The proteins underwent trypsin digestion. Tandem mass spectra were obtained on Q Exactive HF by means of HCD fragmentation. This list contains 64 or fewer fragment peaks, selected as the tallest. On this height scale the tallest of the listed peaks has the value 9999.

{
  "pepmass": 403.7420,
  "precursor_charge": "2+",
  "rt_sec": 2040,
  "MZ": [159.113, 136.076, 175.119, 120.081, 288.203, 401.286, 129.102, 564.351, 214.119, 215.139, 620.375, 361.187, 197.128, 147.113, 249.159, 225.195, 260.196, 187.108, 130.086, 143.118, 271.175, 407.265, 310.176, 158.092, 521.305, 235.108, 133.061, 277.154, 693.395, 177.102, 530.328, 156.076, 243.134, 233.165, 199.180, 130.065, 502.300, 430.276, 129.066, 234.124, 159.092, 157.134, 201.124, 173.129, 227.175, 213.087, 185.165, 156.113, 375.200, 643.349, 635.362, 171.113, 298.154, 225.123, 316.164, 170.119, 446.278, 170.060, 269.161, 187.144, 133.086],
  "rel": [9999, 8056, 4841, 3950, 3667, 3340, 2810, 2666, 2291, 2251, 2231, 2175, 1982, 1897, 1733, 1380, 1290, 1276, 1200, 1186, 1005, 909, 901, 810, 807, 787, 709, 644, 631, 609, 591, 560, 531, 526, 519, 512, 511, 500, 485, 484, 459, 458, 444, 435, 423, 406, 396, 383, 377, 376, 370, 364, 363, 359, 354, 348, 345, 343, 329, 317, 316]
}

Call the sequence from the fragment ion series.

The precursor m/z of 403.7420 at charge 2+ translates to a neutral mass of 805.469 Da.

y fragments, read from the C-terminus, starting with one water and one proton (19.018):
y1 147.113: +128.095 = K
y2 260.196: +113.083 = L/I
y3 407.265: +147.069 = F
y4 521.305: +114.040 = N
y5 620.375: +99.070 = V
MH+ minus the last y ion: 186.10 = a gap that may be S + V (this step gives no order)

From these steps alone: (186.10 Da)VNFLK. Any L could be I.

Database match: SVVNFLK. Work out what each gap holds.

186.10 = SV (calculated 186.100)
Its calculated mass is 805.470 Da, and the precursor gives 805.469.

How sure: firm, 98%
Peak annotations:
Imm-F 120.081
y1-18 129.102
y1-17 130.086
y1 147.113
a2 159.113
b2 187.108
y2 260.196
internal VNF 361.187
internal NFL 375.200
y3 407.265
y4 521.305
y5 620.375
b6-17 643.349